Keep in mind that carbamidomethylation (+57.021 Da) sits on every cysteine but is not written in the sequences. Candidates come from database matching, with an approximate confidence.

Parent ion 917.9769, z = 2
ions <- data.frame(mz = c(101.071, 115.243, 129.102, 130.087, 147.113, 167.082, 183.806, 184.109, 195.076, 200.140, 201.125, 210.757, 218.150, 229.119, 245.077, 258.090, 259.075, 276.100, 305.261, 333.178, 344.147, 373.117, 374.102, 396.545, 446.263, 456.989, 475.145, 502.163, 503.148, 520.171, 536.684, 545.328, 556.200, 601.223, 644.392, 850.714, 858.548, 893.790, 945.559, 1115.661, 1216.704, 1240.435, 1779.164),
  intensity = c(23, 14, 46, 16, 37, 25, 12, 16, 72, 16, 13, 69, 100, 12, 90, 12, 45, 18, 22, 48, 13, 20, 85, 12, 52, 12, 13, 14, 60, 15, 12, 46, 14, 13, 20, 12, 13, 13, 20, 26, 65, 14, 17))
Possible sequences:
* QM(ox)DEVTGLSTLVVIDAK: confident
Modified residues: oxidation on M2
Monoisotopic mass: 1833.9394 Da
Share of listed intensity explained: 72%
Taxon: Cupriavidus necator
Residues the ladder does not order: Q1-M2, D3-E4, G7-L8, S9-L11
Ion assignments:
  218.150 y2
  245.077 DE internal
  374.102 b3-NH3
  1216.704 y12
  503.148 b4-NH3
  446.263 y4
  333.178 y3
  545.328 y5
  129.102 y1-H2O
  259.075 b2-NH3
  147.113 y1
  1115.661 y11
  101.071 a1
  644.392 y6
  945.559 y9
  373.117 b3-H2O
  276.100 b2
  130.087 y1-NH3
  200.140 y2-H2O
  520.171 b4
  502.163 b4-H2O
  601.223 b5-H2O
  201.125 y2-NH3
  344.147 DEV internal
  258.090 b2-H2O
  229.119 EV internal

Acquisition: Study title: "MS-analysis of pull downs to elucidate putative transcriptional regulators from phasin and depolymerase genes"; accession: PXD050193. Sample: Cupriavidus necator H16. Conditions of this sample: strain: Re2058/pCB113 (derived from H16); material: promoter pull-down eluate from crude protein extract; medium: mineral salts medium with canola oil and urea; treatment: promoter DNA pull-down. The protease used was trypsin. Acquired on Q Exactive HF. Multiply charged fragments may be listed at their singly charged m/z, since the data were charge-deconvoluted.